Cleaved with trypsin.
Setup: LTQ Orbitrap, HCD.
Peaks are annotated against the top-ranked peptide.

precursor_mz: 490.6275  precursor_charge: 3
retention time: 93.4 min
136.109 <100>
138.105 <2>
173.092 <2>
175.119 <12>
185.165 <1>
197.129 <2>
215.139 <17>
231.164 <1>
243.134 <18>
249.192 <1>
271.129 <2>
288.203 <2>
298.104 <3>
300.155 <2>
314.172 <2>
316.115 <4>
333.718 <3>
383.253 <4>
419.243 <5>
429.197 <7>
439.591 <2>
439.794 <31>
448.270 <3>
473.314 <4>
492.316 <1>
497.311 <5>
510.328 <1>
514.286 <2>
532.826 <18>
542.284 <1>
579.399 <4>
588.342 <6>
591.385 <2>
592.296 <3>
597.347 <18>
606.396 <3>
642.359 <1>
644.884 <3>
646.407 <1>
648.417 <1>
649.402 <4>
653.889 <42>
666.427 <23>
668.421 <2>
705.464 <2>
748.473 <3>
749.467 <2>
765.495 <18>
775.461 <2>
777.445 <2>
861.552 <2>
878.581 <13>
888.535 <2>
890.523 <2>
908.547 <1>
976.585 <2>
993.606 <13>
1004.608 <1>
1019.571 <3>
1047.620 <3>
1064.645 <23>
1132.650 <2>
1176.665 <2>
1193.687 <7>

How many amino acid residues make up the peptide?
Residues: 12.

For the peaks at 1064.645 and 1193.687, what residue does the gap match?
A difference of 129.042 is observed; it matches glutamate (E), residue mass 129.043.

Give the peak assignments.
m/z 136.109: a1+
m/z 653.889: y11++
m/z 439.794: y7++
m/z 666.427: y5+
m/z 1064.645: y9+
m/z 532.826: y9++
m/z 243.134: internal-LE
m/z 765.495: y6+
m/z 597.347: y10++
m/z 215.139: internal-LE-CO
m/z 993.606: y8+
m/z 878.581: y7+
m/z 175.119: y1+
m/z 1193.687: y10+
m/z 429.197: internal-LEAD
m/z 588.342: y10-H2O++
m/z 497.311: y8++
m/z 419.243: y3+
m/z 649.402: y5-NH3+
m/z 316.115: internal-EAD
m/z 579.399: y4+
m/z 383.253: y6++
m/z 592.296: b5+
m/z 1047.620: y9-NH3+
m/z 333.718: y5++
m/z 748.473: y6-NH3+
m/z 298.104: internal-EAD-H2O
m/z 644.884: y11-H2O++
m/z 300.155: internal-ADL
m/z 976.585: y8-NH3+
m/z 861.552: y7-NH3+
m/z 314.172: internal-LEA
m/z 288.203: y2+
m/z 1176.665: y10-NH3+
m/z 648.417: y5-H2O+
m/z 249.192: a2+
m/z 492.316: internal-SK[Dimethyl:2H(4)]ML

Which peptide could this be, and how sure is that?
[Dimethyl:2H(4)]-MLEADLVSK[Dimethyl:2H(4)]MLR (confidence 0.90)

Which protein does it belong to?
Tudor domain-containing protein 7 (Tdrd7, Q8K1H1), residues 1 to 12.

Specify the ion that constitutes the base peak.
At m/z 136.109 the ion is a1+, which denotes the first residue (M), charge 1+, minus CO.

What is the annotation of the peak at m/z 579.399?
The annotation at m/z 579.399 is y4+, which stands for the last 4 residues (KMLR), charge 1+.

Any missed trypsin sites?
Missed cleavages: none.